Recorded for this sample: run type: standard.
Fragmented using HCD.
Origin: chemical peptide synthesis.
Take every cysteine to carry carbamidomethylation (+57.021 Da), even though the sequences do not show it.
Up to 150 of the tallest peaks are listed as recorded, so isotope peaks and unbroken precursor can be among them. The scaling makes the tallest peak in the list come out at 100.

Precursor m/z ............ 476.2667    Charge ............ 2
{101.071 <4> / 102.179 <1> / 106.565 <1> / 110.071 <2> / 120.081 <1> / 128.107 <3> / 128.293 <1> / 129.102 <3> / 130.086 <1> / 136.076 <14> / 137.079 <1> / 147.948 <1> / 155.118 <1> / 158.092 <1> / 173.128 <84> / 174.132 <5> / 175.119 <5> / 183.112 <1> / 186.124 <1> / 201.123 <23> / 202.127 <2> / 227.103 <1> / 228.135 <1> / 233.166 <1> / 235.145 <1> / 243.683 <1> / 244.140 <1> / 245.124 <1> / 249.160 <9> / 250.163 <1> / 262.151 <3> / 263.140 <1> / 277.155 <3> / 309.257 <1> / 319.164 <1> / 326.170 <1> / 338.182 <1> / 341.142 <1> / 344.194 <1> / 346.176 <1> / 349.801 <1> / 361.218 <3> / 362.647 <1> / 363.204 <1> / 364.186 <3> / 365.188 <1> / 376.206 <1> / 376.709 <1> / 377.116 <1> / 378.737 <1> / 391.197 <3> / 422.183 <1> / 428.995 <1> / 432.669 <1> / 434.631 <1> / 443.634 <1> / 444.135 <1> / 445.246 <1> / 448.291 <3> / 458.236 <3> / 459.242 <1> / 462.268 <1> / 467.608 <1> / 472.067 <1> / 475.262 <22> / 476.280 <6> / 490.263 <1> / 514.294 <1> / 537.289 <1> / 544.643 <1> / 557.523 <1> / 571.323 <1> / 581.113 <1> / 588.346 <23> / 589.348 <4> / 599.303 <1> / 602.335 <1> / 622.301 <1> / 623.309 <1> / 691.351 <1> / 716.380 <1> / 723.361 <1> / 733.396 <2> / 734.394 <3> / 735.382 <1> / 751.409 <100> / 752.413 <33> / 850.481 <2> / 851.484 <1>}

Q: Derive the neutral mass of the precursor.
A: The expression (m/z − 1.00728) × 2 evaluates to 950.519 Da.

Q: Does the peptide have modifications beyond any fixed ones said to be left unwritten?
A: None to report.

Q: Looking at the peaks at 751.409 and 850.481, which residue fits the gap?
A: Subtraction gives 99.072, which matches the residue mass of valine (V) (99.068).

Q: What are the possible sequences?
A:
1) TVYLNVSR, 99%

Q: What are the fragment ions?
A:
m/z 136.076: Imm-Y
m/z 137.079: Imm-Y iso1
m/z 158.092: y1-17
m/z 173.128: a2
m/z 174.132: a2 iso1
m/z 175.119: y1
m/z 183.112: b2-18
m/z 201.123: b2
m/z 202.127: b2 iso1
m/z 228.135: int. LN
m/z 235.145: int. VY-28
m/z 244.140: y2-18
m/z 245.124: y2-17
m/z 249.160: int. YL-28
m/z 250.163: int. YL-28 iso1
m/z 262.151: y2
m/z 263.140: int. VY
m/z 277.155: int. YL
m/z 344.194: y3-17
m/z 346.176: b3-18
m/z 361.218: y3
m/z 364.186: b3
m/z 365.188: b3 iso1
m/z 376.206: y6^2+
m/z 376.709: y6^2+ iso1
m/z 391.197: int. YLN
m/z 458.236: y4-17
m/z 459.242: y4-17 iso1
m/z 490.263: int. VYLN
m/z 571.323: y5-17
m/z 588.346: y5
m/z 589.348: y5 iso1
m/z 733.396: y6-18
m/z 751.409: y6
m/z 752.413: y6 iso1
m/z 850.481: y7
m/z 851.484: y7 iso1

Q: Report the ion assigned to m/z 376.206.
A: The peak at m/z 376.206 comes from y6^2+, that is, the last 6 residues (YLNVSR), charge 2+.

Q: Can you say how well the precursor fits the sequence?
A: The calculated value is m/z 476.2665, and the resulting error is +0.3 ppm.

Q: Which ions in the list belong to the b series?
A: b2 and b3.